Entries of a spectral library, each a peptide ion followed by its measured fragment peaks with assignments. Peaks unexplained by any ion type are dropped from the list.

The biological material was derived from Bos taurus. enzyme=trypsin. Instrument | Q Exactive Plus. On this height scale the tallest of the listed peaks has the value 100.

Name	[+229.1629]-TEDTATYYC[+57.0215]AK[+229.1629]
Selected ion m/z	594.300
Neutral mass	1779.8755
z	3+
136.075 [100] imm Y
230.170 [55] intact tag
376.275 [48] y1
447.312 [28] y2
607.343 [24] y3
830.407 [23] b6-H2O
575.286 [19] b3
848.419 [15] b6
676.335 [14] b4
747.369 [13] b5
770.408 [9] y4
133.043 [8] imm C(cam)
1011.483 [5] b7
658.323 [4] b4-H2O
993.463 [4] b7-H2O
331.219 [3] b1
460.259 [3] b2
304.175 [3] y3^2
102.055 [3] imm E
245.076 [3] int. ED
983.483 [3] a7
648.335 [2] a4
Certainty: confident

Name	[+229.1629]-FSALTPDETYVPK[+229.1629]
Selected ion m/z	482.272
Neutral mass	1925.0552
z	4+
473.327 [100] y2
136.075 [58] imm Y
376.275 [41] y1
535.307 [40] b3
237.167 [38] y2^2
230.170 [37] intact tag
213.087 [32] int. PD
648.392 [30] b4
749.439 [28] b5
342.128 [17] int. PDE
464.270 [17] b2
120.081 [15] imm F
507.316 [9] a3
185.091 [8] int. PD-CO
443.175 [7] int. TPDE
517.296 [6] b3-H2O
314.133 [6] int. TPD
377.237 [5] b1
572.394 [5] y3
731.426 [5] b5-H2O
328.112 [5] int. DET-H2O
620.393 [5] a4
1173.589 [4] b9-H2O
721.438 [4] a5
349.242 [3] a1
606.238 [3] int. PDETY
245.076 [3] int. DE
436.272 [3] a2
446.259 [2] b2-H2O
962.520 [2] b7 isotope
961.516 [2] b7
735.456 [2] y4
102.055 [2] imm E
231.096 [2] int. ET
346.121 [2] int. DET
Certainty: confident

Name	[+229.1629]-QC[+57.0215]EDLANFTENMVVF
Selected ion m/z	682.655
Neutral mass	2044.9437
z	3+
120.081 [100] imm F
762.328 [76] b4
230.170 [40] intact tag
875.409 [35] b5
166.086 [32] y1
946.440 [26] b6
1060.488 [17] b7
102.055 [12] imm E
265.153 [11] y2
104.053 [10] imm M
186.086 [9] int. AN
244.091 [8] int. EN
226.081 [8] int. EN-H2O
262.118 [7] int. NF
Certainty: confident

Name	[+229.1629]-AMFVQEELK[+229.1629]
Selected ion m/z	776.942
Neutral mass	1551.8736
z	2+
230.170 [100] intact tag
301.207 [34] b1
432.247 [31] b2
579.316 [30] b3
376.275 [28] y1
678.384 [19] b4
273.212 [16] a1
489.360 [16] y2
875.500 [12] y5
1064.525 [11] b7
551.319 [11] a3
935.488 [10] b6
806.442 [10] b5
974.573 [9] y6
618.406 [9] y3
747.445 [9] y4
404.252 [8] a2
1121.633 [8] y7
1252.673 [7] y8
768.432 [7] precursor-NH3^2
120.081 [6] imm F
1177.615 [5] b8
650.390 [5] a4
858.478 [4] y5-NH3
279.116 [3] int. MF
1036.532 [3] a7
767.936 [3] precursor-H2O^2
258.108 [3] int. QE
101.071 [2] imm Q
251.122 [2] int. MF-CO
729.436 [2] y4-H2O
387.151 [2] int. QEE
378.185 [2] int. MFV
359.247 [2] y1-NH3
228.134 [1] int. VQ
600.394 [1] y3-H2O
857.490 [1] y5-H2O
Certainty: confident